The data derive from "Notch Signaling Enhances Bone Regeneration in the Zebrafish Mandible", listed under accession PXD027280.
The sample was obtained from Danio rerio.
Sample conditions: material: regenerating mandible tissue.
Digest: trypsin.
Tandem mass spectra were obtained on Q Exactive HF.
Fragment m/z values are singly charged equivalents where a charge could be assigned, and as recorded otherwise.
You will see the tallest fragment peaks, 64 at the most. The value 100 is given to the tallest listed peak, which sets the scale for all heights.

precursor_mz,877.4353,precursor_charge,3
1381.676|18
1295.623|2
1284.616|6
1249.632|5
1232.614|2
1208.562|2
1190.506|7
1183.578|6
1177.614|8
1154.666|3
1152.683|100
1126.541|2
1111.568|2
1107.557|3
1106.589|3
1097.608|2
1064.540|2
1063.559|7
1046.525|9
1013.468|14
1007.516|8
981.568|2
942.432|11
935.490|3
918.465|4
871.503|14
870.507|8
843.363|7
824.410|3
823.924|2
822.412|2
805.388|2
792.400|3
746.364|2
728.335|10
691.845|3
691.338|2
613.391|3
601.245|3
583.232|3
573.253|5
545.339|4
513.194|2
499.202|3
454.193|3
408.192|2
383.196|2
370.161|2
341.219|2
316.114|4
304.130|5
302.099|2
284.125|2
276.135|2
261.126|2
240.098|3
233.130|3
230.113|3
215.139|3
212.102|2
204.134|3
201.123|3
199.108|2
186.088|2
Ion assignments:
y12: 1381.676
y8: 1013.468
y7: 942.432
y5: 728.335
b9-17: 1046.525
b9: 1063.559
y6: 843.363
y10: 1183.578
y11: 1284.616
b10: 1249.632
b8-17: 918.465
b2: 230.113
b8: 935.490
y12^2 iso1: 691.845
y12^2: 691.338
b10-17: 1232.614
b7-17: 805.388
GLAV internal: 341.219
y9: 1126.541
b2-18: 212.102
b7: 822.412
Sequence: QTLVHENIQWPTGLAVDYFNER
Confidence in the match: secure
PTMs: none
Formula: C119H176N32O36
Monoisotopic mass: 2629.2925 Da
Error: -3.2 ppm
Intensity explained: 33%
Bonds covered: 12 of 21
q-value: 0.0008
Source protein: Low-density lipoprotein receptor-related protein 1 isoform X1 (lrp1ab, A0A8M9PTJ2)
Location: 4044-4065
Taxon: Danio rerio
Measured neutral mass: 2629.284 Da